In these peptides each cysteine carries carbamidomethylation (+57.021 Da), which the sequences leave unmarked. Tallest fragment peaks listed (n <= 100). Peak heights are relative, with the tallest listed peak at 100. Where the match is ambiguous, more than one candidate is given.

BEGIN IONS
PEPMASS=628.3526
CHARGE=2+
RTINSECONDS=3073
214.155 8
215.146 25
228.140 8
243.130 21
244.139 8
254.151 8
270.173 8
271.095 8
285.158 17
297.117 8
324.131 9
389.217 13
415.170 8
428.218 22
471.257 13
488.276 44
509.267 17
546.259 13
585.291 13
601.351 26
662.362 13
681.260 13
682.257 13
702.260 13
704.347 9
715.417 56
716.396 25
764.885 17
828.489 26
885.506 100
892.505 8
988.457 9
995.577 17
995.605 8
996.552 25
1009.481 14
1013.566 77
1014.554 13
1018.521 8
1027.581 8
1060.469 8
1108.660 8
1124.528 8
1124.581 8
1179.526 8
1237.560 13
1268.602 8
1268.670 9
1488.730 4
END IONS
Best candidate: LEQGINLVVDR (prob. 0.99)
PTMs: none | Formula: C54H94N16O18 | Mass error: -2.0 ppm | Intensity explained: 50% | Backbone bonds with an ion: 6 of 10 | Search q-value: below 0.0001 | Protein match: Thymidylate kinase (dtymk, A0A8C7NVU8) | Protein positions: 87-97 | Residues the ladder does not order: L1-E2, N6-L7, V9-R11
Annotated peaks:
243.130: b2
389.217: y3
428.218: b4
471.257: y4-NH3
488.276: y4
715.417: y6
828.489: y7
885.506: y8
995.577: y9-H2O
996.552: y9-NH3
1013.566: y9
1124.581: y10-H2O

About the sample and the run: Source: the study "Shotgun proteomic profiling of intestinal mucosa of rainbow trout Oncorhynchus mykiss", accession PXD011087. Sample from Oncorhynchus mykiss. Recorded for this sample: material: posterior intestinal mucosa; treatment: Yersinia ruckeri biotype 2 (A7959-11) bath exposure; time: 3 days post exposure; extract: FASP tryptic digest. Protease used: trypsin. Instrument = TripleTOF 5600.